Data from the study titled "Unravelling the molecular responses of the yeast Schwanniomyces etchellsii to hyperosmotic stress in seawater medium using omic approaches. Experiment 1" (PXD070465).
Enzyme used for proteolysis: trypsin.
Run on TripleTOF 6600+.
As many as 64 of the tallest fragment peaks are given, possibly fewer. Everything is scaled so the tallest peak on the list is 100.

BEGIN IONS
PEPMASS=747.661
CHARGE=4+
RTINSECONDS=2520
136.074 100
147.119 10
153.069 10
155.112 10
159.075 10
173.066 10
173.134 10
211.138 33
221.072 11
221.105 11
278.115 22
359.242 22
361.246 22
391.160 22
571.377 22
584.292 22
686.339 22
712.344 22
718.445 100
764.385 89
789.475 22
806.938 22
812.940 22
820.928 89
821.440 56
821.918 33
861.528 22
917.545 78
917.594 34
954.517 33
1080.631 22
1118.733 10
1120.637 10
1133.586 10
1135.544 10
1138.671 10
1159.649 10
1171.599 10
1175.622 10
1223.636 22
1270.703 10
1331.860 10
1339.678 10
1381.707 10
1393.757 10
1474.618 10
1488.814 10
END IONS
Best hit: TFLSQLVHHGMIYIPLGYGAAFPLLTK
Match probability: 90%
Not ruled out: none in contention
Mods: none
Chemical formula: C144H219N33O34S
Calculated mass: 2986.6143 Da
Matched intensity: 47%
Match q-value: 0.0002
Neutral mass: 2986.615 Da
Order taken from the database: T1-Y13, P15-G17, G19-A20, P23-L24, L25-K27
Identified fragments: Imm-Y at 136.074, y3 at 361.246, y5 at 571.377, y6 at 718.445, b13++ at 764.385, y7 at 789.475, b14++ at 820.928, y9 at 917.545, b17++ at 954.517